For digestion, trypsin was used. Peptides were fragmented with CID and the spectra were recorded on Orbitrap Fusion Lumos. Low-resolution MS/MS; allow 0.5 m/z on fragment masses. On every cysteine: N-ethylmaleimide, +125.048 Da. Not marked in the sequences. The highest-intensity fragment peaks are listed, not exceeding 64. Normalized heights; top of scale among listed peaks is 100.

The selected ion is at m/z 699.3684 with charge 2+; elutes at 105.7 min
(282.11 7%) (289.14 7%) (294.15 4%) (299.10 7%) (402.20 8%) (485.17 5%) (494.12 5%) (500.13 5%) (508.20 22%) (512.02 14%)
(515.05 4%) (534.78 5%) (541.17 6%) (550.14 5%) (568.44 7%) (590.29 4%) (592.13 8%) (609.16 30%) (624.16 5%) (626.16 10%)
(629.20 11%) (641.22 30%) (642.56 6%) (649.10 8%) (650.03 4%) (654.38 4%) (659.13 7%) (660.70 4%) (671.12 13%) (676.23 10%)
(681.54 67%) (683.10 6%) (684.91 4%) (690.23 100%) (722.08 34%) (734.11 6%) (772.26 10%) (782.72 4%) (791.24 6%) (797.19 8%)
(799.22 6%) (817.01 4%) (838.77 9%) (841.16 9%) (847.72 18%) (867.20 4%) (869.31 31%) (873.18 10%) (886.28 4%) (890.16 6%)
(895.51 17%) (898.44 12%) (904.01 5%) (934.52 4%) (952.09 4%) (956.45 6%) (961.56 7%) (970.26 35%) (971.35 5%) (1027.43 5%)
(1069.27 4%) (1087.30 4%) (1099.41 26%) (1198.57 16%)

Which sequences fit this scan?
  QAVETFLTDVFK 99%

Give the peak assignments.
mz,ion
294.15,y2
508.20,y4
609.16,y5
722.08,y6
869.31,y7
970.26,y8
1099.41,y9
550.14,y9^2
1198.57,y10
299.10,b3
676.23,b6
592.13,y5-NH3
626.16,y11-H2O^2
282.11,b3-NH3
512.02,b5-NH3
659.13,b6-NH3
772.26,b7-NH3
873.18,b8-NH3
1087.30,b10-NH3
690.23,precursor-H2O^2
971.35,y8+i

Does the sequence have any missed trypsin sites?
No missed sites.